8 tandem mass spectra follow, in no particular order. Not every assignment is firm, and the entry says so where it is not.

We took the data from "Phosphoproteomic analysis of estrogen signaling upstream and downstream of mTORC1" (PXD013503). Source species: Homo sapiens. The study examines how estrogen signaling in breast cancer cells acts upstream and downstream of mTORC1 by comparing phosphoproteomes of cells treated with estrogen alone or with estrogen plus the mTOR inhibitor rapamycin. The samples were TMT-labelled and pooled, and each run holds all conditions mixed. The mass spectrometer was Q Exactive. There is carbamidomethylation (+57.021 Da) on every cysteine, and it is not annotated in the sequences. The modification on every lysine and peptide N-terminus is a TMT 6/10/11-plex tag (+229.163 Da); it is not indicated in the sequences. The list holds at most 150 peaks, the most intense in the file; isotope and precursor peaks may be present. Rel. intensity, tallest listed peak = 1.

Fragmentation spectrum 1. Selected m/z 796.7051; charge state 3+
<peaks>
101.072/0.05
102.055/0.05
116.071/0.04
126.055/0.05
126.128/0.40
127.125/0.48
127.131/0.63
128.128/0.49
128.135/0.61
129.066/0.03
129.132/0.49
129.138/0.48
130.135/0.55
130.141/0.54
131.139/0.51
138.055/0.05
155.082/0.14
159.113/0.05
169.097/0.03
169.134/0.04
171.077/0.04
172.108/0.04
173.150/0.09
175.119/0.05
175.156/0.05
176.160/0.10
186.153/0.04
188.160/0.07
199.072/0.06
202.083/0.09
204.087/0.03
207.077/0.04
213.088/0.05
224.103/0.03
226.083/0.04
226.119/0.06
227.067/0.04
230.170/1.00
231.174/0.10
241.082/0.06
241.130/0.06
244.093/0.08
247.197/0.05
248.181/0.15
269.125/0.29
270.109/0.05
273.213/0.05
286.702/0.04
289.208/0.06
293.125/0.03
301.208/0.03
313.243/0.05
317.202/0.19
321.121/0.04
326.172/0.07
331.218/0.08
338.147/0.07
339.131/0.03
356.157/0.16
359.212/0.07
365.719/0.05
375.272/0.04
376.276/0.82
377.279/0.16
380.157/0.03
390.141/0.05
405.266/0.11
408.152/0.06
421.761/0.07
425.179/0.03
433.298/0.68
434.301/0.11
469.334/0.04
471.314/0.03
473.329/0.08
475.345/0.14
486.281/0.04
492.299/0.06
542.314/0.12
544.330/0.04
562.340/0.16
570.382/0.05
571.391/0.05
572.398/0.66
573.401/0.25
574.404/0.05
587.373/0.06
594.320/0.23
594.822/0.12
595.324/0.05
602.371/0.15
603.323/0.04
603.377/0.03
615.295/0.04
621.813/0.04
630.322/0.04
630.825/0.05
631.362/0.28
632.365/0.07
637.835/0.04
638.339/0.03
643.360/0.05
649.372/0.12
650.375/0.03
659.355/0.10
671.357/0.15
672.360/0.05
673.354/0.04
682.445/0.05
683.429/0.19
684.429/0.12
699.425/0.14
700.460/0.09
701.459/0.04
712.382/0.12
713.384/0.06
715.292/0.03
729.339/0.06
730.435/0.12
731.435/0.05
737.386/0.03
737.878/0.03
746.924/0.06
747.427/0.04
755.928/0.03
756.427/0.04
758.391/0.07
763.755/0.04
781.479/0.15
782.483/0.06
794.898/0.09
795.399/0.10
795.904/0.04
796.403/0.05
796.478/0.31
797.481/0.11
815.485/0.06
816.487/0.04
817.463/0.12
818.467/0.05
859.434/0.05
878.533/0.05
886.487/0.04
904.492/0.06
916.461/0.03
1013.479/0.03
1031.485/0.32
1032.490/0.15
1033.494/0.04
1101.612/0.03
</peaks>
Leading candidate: SPQESTGDPGNSSSVS(+79.97)EGK - 98%
Mass error: +1.6 ppm
Cleavages seen: 11 of 18
Protein match: Zinc finger transcription factor Trps1 (TRPS1, Q9UHF7)
Location: 1041-1059
Species: Homo sapiens
Fragment annotation: 101.072 [imm. Q] | 102.055 [imm. E] | 126.128 [tag reporter] | 127.125 [tag reporter] | 127.131 [tag reporter] | 128.128 [tag reporter] | 128.135 [tag reporter] | 129.132 [tag reporter] | 129.138 [tag reporter] | 130.135 [tag reporter] | 130.141 [tag reporter] | 131.139 [tag reporter] | 230.170 [tag ion] | 231.174 [tag ion isotope] | 269.125 [internal PGN] | 270.109 [internal GDP] | 289.208 [a1+] | 317.202 [b1+] | 356.157 [internal PGNS] | 365.719 [y5-H3PO4++] | 376.276 [y1+] | 377.279 [y1+ isotope] | 433.298 [y2+] | 434.301 [y2+ isotope] | 542.314 [b3+] | 544.330 [y3-H2O+] | 562.340 [y3+] | 630.322 [y11-H3PO4++] | 630.825 [y11-H3PO4++ isotope] | 631.362 [y4-H3PO4+] | 632.365 [y4-H3PO4+ isotope] | 643.360 [a4+] | 671.357 [b4+] | 672.360 [b4+ isotope] | 729.339 [y4+] | 730.435 [y5-H3PO4+] | 731.435 [y5-H3PO4+ isotope] | 758.391 [b5+] | 817.463 [y6-H3PO4+] | 818.467 [y6-H3PO4+ isotope] | 859.434 [b6+] | 904.492 [y7-H3PO4+] | 916.461 [b7+] | 1013.479 [b8-H2O+] | 1031.485 [b8+] | 1032.490 [b8+ isotope] | 1033.494 [b8+ 2nd isotope]

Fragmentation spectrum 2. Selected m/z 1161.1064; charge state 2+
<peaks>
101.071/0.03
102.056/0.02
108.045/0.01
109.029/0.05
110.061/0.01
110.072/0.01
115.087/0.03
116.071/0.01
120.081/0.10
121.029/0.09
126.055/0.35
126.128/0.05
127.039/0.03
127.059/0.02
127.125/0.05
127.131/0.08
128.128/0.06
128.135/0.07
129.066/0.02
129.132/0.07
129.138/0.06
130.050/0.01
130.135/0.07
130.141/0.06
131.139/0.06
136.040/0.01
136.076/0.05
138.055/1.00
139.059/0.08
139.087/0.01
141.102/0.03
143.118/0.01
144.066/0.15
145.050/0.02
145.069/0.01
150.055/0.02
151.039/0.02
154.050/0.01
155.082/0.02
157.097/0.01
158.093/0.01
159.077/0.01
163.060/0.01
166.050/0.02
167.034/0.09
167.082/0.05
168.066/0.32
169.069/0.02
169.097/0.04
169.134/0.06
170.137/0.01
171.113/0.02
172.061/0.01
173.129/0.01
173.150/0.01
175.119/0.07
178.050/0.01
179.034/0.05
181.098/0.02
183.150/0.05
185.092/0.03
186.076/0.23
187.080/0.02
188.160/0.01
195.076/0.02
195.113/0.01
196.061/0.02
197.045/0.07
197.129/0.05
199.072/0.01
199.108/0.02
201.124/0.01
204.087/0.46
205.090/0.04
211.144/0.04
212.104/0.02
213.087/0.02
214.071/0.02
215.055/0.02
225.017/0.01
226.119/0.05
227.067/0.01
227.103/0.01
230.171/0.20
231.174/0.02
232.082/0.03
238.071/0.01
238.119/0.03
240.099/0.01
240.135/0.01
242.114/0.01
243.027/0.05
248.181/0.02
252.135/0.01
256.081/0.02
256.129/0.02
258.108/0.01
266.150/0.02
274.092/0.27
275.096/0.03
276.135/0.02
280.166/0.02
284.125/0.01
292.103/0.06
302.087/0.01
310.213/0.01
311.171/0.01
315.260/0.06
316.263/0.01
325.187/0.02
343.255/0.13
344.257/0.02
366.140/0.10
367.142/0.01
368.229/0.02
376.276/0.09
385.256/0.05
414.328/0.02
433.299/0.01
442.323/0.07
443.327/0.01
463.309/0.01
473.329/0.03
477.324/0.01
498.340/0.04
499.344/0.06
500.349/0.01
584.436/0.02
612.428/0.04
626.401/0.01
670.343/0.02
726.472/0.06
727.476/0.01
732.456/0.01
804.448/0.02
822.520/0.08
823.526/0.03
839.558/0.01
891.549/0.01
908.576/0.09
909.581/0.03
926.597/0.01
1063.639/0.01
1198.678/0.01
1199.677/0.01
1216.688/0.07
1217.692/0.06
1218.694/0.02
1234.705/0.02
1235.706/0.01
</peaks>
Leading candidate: LVGLNLS(+79.97)PPMS(+79.97)PVQLPLR via the M+1 peak - 99%
Cleavages seen: 11 of 17
Protein match: Spindle and centriole-associated protein 1 (SPICE1, Q8N0Z3)
Location: 754-771
Species: Homo sapiens
Fragment annotation: 101.071 [imm. Q] | 126.128 [tag reporter] | 127.125 [tag reporter] | 127.131 [tag reporter] | 128.128 [tag reporter] | 128.135 [tag reporter] | 129.132 [tag reporter] | 129.138 [tag reporter] | 130.135 [tag reporter] | 130.141 [tag reporter] | 131.139 [tag reporter] | 158.093 [y1-NH3+] | 175.119 [y1+] | 230.171 [tag ion] | 231.174 [tag ion isotope] | 315.260 [a1+] | 316.263 [a1+ isotope] | 343.255 [b1+] | 344.257 [b1+ isotope] | 368.229 [y3-NH3+] | 385.256 [y3+] | 414.328 [a2+] | 442.323 [b2+] | 443.327 [b2+ isotope] | 498.340 [y4+] | 499.344 [b3+] | 500.349 [b3+ isotope] | 584.436 [a4+] | 612.428 [b4+] | 626.401 [y5+] | 726.472 [b5+] | 727.476 [b5+ isotope] | 822.520 [y7+] | 823.526 [y7+ isotope] | 839.558 [b6+] | 891.549 [y8-H3PO4+] | 908.576 [b7-H3PO4+] | 909.581 [b7-H3PO4+ isotope] | 1216.688 [y11-H3PO4+] | 1217.692 [y11-H3PO4+ isotope] | 1218.694 [y11-H3PO4+ 2nd isotope]

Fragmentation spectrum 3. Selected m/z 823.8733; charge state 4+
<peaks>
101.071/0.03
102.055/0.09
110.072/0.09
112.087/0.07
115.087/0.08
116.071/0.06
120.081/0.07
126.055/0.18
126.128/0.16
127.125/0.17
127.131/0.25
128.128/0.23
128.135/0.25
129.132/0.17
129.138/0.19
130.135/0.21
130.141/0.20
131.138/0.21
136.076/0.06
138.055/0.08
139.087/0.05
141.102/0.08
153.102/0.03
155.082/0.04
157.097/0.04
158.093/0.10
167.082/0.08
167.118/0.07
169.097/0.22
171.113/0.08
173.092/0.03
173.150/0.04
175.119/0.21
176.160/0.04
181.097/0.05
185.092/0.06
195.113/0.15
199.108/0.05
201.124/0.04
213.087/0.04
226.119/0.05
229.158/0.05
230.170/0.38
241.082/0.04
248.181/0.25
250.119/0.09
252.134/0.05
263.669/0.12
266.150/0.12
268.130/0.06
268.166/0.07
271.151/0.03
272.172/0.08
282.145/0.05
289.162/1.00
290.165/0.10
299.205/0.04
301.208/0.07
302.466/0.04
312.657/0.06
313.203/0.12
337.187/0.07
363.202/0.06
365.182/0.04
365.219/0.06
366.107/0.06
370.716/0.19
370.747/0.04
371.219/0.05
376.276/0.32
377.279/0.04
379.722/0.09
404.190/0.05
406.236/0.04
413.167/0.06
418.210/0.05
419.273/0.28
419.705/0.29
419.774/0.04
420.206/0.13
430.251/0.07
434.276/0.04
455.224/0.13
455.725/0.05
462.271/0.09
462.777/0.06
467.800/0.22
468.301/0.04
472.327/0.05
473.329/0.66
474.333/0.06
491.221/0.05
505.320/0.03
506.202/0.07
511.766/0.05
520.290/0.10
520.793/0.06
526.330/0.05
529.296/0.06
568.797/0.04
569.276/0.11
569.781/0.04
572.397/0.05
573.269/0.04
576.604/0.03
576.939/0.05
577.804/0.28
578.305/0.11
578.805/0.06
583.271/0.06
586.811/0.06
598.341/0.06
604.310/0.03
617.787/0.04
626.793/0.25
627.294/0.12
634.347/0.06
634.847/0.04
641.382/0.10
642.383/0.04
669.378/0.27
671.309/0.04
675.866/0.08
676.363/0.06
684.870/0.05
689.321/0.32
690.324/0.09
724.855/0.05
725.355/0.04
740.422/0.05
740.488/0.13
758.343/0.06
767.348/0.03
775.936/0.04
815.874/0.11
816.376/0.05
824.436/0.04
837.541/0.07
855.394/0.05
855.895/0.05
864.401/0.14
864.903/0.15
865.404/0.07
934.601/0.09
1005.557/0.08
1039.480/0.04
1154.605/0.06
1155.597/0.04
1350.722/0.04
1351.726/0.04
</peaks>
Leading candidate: unassigned

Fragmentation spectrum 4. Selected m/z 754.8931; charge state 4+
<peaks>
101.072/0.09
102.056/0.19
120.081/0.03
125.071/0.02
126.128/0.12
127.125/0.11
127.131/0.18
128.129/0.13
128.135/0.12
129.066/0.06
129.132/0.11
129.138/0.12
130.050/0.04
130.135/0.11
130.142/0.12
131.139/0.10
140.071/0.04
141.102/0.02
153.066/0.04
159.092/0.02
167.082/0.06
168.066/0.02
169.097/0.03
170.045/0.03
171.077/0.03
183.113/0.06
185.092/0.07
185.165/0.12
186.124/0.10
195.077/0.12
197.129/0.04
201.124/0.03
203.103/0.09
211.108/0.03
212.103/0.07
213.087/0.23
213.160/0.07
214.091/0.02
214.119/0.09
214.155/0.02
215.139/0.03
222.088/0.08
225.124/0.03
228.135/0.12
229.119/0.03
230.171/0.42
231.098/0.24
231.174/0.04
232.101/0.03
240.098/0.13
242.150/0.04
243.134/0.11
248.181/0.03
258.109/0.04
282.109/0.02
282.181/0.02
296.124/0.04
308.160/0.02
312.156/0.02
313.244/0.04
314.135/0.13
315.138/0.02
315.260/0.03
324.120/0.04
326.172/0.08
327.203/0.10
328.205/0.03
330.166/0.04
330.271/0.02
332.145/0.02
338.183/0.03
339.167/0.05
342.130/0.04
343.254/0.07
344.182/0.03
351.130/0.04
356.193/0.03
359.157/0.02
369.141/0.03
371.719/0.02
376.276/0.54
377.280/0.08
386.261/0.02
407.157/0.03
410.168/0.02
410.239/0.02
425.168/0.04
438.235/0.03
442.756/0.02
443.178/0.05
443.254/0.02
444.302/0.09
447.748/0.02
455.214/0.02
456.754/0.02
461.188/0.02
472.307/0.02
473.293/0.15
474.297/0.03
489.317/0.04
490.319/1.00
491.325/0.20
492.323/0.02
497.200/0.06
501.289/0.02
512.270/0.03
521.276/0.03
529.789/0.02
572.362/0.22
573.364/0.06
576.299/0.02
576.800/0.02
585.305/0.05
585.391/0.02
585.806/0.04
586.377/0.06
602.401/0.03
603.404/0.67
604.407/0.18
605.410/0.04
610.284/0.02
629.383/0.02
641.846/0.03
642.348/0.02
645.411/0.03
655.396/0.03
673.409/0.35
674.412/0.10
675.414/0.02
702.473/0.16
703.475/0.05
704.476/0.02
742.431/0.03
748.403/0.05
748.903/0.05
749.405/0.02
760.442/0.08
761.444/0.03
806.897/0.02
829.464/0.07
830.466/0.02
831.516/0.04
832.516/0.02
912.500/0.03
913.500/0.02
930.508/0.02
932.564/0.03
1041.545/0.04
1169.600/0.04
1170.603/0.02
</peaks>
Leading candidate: no confident match

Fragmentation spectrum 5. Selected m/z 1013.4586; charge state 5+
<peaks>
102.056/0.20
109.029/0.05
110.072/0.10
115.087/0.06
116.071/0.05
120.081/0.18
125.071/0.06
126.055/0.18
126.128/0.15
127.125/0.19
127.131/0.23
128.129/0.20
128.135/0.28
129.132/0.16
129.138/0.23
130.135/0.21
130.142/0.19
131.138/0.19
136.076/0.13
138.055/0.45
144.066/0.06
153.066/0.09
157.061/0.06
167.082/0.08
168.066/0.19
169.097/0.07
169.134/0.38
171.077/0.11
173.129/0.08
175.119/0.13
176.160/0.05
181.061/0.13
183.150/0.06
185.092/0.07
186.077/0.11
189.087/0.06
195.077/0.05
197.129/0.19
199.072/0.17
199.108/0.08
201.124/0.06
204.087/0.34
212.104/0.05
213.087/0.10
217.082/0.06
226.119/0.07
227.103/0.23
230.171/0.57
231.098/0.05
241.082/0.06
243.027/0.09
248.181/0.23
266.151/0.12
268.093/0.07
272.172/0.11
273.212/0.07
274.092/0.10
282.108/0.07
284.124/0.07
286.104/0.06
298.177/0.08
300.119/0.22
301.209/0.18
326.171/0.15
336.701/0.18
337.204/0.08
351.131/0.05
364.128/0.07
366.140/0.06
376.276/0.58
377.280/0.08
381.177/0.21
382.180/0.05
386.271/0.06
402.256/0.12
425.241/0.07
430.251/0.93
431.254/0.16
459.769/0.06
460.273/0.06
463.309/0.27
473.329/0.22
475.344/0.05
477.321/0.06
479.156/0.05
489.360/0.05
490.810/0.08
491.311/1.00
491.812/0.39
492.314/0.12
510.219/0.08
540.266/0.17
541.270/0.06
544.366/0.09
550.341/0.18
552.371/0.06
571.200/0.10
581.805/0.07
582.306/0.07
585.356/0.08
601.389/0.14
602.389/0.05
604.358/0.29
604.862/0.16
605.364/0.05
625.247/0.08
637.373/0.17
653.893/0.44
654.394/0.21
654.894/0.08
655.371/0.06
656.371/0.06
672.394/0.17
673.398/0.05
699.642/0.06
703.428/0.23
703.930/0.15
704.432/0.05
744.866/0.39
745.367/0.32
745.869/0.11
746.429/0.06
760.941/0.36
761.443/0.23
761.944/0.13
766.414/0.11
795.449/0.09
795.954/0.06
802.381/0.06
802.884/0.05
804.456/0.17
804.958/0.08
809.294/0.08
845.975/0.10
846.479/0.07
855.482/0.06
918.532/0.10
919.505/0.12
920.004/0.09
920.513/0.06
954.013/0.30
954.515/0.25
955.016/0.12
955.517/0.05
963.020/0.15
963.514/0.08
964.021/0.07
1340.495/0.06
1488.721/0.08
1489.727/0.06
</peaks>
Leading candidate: unidentified

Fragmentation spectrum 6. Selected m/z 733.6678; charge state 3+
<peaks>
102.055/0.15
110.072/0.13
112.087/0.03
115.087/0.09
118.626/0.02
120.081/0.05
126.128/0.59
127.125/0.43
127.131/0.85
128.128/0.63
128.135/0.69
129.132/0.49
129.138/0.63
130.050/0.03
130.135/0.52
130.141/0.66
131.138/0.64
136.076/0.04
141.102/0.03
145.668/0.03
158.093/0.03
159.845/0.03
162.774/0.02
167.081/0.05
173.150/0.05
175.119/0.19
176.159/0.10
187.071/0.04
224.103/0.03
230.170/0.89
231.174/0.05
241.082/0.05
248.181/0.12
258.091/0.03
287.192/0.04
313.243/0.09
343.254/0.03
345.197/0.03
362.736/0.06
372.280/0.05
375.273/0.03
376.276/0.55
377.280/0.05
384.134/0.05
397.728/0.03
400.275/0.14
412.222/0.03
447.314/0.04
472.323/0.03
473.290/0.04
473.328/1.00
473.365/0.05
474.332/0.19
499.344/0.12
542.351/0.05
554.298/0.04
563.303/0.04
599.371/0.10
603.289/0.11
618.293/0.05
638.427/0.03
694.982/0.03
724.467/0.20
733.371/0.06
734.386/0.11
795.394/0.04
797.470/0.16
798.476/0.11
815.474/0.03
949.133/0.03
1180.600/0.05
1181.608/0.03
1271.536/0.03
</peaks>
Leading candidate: not identified

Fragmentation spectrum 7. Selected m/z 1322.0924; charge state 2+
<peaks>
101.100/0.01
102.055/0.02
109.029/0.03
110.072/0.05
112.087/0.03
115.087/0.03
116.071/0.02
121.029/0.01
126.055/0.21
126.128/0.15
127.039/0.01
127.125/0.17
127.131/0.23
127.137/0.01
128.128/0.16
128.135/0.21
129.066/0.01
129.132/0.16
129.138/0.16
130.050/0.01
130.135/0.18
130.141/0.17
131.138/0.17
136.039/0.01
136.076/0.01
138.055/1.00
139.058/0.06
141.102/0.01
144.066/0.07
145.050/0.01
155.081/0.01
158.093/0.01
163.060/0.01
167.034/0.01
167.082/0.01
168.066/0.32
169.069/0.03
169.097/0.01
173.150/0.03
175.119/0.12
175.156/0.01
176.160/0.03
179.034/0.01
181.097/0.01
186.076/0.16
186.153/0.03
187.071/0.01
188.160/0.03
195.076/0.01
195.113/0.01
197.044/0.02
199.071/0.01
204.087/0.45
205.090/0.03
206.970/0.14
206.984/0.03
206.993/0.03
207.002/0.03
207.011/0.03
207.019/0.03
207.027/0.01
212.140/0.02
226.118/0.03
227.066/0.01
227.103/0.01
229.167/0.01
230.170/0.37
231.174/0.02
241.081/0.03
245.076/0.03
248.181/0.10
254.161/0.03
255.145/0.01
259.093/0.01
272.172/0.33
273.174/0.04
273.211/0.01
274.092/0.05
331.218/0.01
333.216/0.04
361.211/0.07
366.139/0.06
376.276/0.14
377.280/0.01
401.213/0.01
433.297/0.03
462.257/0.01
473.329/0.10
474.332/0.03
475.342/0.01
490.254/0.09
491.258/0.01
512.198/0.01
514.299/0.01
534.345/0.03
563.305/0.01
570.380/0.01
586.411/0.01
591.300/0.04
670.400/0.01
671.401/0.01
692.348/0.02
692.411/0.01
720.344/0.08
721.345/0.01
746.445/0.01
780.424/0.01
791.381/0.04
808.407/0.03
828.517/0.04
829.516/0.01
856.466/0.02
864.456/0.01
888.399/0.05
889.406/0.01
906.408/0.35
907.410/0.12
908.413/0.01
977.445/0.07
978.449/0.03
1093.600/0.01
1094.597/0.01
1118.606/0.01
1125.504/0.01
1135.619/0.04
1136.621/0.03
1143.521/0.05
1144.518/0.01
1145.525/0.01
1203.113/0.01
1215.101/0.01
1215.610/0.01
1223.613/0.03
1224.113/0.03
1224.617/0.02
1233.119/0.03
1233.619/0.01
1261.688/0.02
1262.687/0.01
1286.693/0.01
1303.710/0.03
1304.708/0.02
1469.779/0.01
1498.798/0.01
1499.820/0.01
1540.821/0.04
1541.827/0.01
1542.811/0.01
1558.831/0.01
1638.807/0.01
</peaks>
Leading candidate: METEADAPS(+79.97)PAPS(+79.97)LGERLEPR via the M+1 peak - 99%
Cleavages seen: 13 of 20
Protein match: Chromodomain-helicase-DNA-binding protein 3 (CHD3, Q12873)
Location: 1593-1613
Species: Homo sapiens
Fragment annotation: 102.055 [imm. E] | 112.087 [imm. R-NH3] | 126.128 [tag reporter] | 127.125 [tag reporter] | 127.131 [tag reporter] | 127.137 [tag reporter] | 128.128 [tag reporter] | 128.135 [tag reporter] | 129.132 [tag reporter] | 129.138 [tag reporter] | 130.135 [tag reporter] | 130.141 [tag reporter] | 131.138 [tag reporter] | 158.093 [y1-NH3+] | 175.119 [y1+] | 230.170 [tag ion] | 231.174 [tag ion isotope] | 254.161 [y2-H2O+] | 255.145 [y2-NH3+] | 272.172 [y2+] | 273.174 [y2+ isotope] | 333.216 [a1+] | 361.211 [b1+] | 401.213 [y3+] | 462.257 [a2+] | 490.254 [b2+] | 491.258 [b2+ isotope] | 514.299 [y4+] | 563.305 [a3+] | 591.300 [b3+] | 670.400 [y5+] | 671.401 [y5+ isotope] | 692.348 [y12-H2O++] | 720.344 [b4+] | 721.345 [b4+ isotope] | 791.381 [b5+] | 856.466 [y7+] | 888.399 [b6-H2O+] | 889.406 [b6-H2O+ isotope] | 906.408 [b6+] | 907.410 [b6+ isotope] | 908.413 [b6+ 2nd isotope] | 977.445 [b7+] | 978.449 [b7+ isotope] | 1135.619 [y10-H3PO4+] | 1136.621 [y10-H3PO4+ isotope] | 1143.521 [b9-H3PO4+] | 1144.518 [b9-H3PO4+ isotope] | 1145.525 [b9-H3PO4+ 2nd isotope] | 1303.710 [y12-H3PO4+] | 1304.708 [y12-H3PO4+ isotope] | 1638.807 [y15-H3PO4+]

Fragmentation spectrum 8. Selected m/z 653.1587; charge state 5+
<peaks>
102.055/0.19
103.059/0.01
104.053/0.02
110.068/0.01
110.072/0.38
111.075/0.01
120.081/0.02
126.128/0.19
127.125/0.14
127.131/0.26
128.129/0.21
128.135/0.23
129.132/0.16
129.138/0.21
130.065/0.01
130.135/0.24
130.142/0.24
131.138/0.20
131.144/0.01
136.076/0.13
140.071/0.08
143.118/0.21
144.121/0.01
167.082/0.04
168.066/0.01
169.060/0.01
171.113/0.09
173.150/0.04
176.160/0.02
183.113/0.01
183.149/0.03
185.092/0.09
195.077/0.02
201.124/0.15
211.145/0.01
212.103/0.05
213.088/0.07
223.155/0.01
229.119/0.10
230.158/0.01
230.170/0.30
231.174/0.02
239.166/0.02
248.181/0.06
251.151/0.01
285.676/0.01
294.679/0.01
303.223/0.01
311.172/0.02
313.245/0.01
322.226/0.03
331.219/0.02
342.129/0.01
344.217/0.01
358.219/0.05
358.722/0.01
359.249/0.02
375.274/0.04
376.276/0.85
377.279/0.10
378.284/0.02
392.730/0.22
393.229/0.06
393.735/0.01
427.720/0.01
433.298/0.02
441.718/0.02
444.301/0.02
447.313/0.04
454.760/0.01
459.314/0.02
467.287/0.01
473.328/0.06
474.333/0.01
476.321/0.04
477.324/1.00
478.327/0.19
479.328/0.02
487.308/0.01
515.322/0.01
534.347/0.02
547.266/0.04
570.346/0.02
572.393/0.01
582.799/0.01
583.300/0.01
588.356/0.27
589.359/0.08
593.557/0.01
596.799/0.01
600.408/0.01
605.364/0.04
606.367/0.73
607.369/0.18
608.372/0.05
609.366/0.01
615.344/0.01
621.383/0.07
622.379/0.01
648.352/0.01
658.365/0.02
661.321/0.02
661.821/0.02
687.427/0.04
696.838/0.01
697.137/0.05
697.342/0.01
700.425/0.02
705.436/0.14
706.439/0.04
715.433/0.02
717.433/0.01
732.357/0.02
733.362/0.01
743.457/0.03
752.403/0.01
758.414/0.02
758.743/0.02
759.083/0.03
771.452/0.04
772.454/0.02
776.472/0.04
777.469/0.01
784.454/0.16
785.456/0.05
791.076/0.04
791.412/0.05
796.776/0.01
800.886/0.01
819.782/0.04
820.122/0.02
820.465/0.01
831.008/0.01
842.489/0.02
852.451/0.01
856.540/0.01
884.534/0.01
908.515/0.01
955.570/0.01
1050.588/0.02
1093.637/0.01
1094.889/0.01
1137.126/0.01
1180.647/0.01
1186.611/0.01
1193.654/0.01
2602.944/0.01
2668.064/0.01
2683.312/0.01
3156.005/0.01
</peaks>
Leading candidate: TLRDS(+79.97)PNVEAAHLARPIYGLAVETK via the M+2 peak - 99%
Cleavages seen: 17 of 24
Protein match: Zinc finger transcription factor Trps1 (TRPS1, Q9UHF7)
Location: 826-850
Species: Homo sapiens
Fragment annotation: 102.055 [imm. E] | 103.059 [imm. E isotope] | 110.072 [imm. H] | 111.075 [imm. H isotope] | 126.128 [tag reporter] | 127.125 [tag reporter] | 127.131 [tag reporter] | 128.129 [tag reporter] | 128.135 [tag reporter] | 129.132 [tag reporter] | 129.138 [tag reporter] | 130.135 [tag reporter] | 130.142 [tag reporter] | 131.138 [tag reporter] | 131.144 [tag reporter] | 136.076 [imm. Y] | 143.118 [internal GL-CO] | 144.121 [internal GL-CO isotope] | 171.113 [internal GL] | 183.149 [internal PI-CO] | 201.124 [internal VE-CO] | 211.145 [internal PI] | 212.103 [internal PN] | 223.155 [internal HL-CO] | 229.119 [internal VE] | 230.158 [y2-H2O++] | 230.170 [tag ion] | 231.174 [tag ion isotope] | 239.166 [y2++] | 251.151 [internal HL] | 294.679 [y3-H2O++] | 303.223 [a1+] | 311.172 [internal PNV] | 331.219 [b1+] | 344.217 [y4-H2O++] | 358.219 [b4++] | 358.722 [b4++ isotope] | 359.249 [y1-NH3+] | 376.276 [y1+] | 377.279 [y1+ isotope] | 378.284 [y1+ 2nd isotope] | 392.730 [b5-H3PO4++] | 393.229 [internal AAHL] | 441.718 [b5++] | 444.301 [b2+] | 459.314 [y2-H2O+] | 477.324 [y2+] | 478.327 [y2+ isotope] | 479.328 [y2+ 2nd isotope] | 547.266 [b7++] | 588.356 [y3-H2O+] | 589.359 [y3-H2O+ isotope] | 596.799 [b8++] | 600.408 [b3+] | 606.367 [y3+] | 607.369 [y3+ isotope] | 608.372 [y3+ 2nd isotope] | 609.366 [y3+ 3rd isotope] | 615.344 [internal PIYGLA] | 661.321 [b9++] | 661.821 [b9++ isotope] | 687.427 [y4-H2O+] | 696.838 [b10++] | 697.342 [b10++ isotope] | 705.436 [y4+] | 706.439 [y4+ isotope] | 715.433 [b4+] | 732.357 [b11++] | 776.472 [y5+] | 777.469 [y5+ isotope] | 784.454 [b5-H3PO4+] | 785.456 [b5-H3PO4+ isotope] | 791.076 [b19+++] | 791.412 [b19+++ isotope] | 800.886 [b12++] | 852.451 [b21+++] | 1137.126 [b19-H3PO4++] | 1193.654 [b20-H3PO4++]